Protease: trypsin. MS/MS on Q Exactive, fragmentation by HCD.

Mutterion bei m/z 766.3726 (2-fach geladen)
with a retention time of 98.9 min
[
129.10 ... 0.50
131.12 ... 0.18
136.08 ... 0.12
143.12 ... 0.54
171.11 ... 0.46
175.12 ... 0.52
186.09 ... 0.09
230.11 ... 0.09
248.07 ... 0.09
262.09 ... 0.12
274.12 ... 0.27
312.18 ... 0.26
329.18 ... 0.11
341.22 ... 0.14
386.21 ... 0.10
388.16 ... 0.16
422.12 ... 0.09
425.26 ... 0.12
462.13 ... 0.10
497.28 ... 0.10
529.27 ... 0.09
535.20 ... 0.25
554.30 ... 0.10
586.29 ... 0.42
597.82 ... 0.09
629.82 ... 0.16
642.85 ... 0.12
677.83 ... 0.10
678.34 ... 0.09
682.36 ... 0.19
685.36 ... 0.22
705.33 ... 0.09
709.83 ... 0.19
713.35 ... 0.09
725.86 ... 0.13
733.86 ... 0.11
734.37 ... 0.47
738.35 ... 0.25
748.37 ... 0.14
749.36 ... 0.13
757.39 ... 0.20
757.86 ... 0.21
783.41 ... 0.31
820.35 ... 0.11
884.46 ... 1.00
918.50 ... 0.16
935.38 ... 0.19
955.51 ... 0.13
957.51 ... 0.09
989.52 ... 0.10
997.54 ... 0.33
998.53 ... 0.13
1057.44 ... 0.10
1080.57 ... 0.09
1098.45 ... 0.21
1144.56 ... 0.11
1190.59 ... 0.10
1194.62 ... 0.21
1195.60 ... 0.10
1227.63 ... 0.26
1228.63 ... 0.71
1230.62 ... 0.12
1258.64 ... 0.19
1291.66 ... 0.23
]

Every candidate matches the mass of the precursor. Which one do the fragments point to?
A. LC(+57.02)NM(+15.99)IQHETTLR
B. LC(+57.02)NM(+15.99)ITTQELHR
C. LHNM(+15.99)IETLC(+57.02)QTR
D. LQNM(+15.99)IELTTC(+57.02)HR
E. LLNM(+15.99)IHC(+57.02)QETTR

B (LC(+57.02)NM(+15.99)ITTQELHR). Count the b and y ions that match: 10 for A, 13 for B, 2 for C, 3 for D and 3 for E.

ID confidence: 0.99
Assigned peaks:
884.46 → y7
175.12 → y1
734.37 → precursor-CH4SO++
997.54 → y8
783.41 → y6
274.12 → b2
312.18 → y2
535.20 → b4
1194.62 → y10-CH4SO
757.86 → precursor-NH3++
682.36 → y5
709.83 → y11++
388.16 → b3
629.82 → y10++
425.26 → y3
554.30 → y4
597.82 → y10-CH4SO++
422.12 → internal-C(+57.02)NM(+15.99)